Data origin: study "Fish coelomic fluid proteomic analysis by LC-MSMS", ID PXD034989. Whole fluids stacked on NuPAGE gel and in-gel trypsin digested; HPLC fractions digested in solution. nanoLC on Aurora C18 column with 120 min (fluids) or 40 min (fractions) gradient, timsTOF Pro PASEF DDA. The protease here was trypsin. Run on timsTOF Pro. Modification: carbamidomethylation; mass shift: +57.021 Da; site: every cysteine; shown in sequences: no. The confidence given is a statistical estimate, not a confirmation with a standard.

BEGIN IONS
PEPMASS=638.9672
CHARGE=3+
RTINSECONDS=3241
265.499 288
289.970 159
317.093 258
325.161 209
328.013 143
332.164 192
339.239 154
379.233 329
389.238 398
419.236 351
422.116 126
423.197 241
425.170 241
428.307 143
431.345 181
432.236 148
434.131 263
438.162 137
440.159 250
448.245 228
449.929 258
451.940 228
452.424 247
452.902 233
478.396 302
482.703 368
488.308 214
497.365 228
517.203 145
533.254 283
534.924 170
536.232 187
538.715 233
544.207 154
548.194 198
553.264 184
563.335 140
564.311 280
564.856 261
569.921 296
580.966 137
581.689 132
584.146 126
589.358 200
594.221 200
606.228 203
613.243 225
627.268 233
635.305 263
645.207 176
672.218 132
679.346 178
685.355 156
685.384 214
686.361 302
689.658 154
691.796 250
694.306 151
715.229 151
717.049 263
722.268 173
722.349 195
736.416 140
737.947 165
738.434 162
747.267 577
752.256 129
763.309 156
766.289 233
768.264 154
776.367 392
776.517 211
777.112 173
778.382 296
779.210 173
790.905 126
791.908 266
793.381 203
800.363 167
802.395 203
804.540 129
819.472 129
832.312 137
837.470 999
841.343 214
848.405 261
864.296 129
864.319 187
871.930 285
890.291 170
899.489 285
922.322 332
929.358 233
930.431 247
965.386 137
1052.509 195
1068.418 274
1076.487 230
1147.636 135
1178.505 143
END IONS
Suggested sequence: SSCYDHNTITFTVIEK
Confidence: fairly high, 90%
PTMs: only the fixed ones
Share of listed intensity explained: 14%
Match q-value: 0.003
Precursor neutral mass: 1913.880 Da
Explained peaks:
y3	389.238
y4	488.308
y5	589.358
y6	736.416
y7	837.470
y7²⁺	419.236
y13²⁺	790.905
b7	864.296
y7-H2O	819.472
y10-H2O	1147.636
b3-H2O	317.093